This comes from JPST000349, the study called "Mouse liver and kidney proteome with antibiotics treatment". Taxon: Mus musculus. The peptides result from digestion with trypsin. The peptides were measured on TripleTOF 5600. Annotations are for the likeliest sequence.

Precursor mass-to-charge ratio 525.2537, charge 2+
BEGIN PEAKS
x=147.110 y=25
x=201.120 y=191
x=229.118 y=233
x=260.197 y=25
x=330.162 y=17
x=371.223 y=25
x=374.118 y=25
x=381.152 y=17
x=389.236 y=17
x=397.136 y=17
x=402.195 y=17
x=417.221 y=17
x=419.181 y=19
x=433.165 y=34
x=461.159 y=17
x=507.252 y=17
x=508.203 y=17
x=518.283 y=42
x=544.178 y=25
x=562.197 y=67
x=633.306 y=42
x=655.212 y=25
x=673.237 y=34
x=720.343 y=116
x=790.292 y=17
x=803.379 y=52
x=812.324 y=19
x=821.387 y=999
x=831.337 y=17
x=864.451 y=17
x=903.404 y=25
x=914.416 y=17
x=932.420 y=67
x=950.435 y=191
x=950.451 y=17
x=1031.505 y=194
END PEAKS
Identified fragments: 260.197 (y(2) +IK); 389.236 (y(3) +E); 518.283 (y(4) +E); 633.306 (y(5) +D); 720.343 (y(6) +S); 821.387 (y(7) +T); 950.435 (y(8) +E); 229.118 (b(2) +VE); 330.162 (b(3) +T); 903.404 (b(8)); 371.223 (y(3)-H2O); 803.379 (y(7)-H2O); 402.195 (y(7)-H2O^2+); 932.420 (y(8)-H2O); 201.120 (a(2)); 374.118 (int. DEE)
Leading candidate: VETSDEEIK
Confidence in the match: 0.99
Modified residues: none; Precursor error: +0.4 ppm; Share of listed intensity explained: 77%; Protein match: Epoxide hydrolase 1 (Ephx1, Q9D379); Residues: 53-61; Measured neutral mass: 1048.493 Da; Residues the ladder does not order: none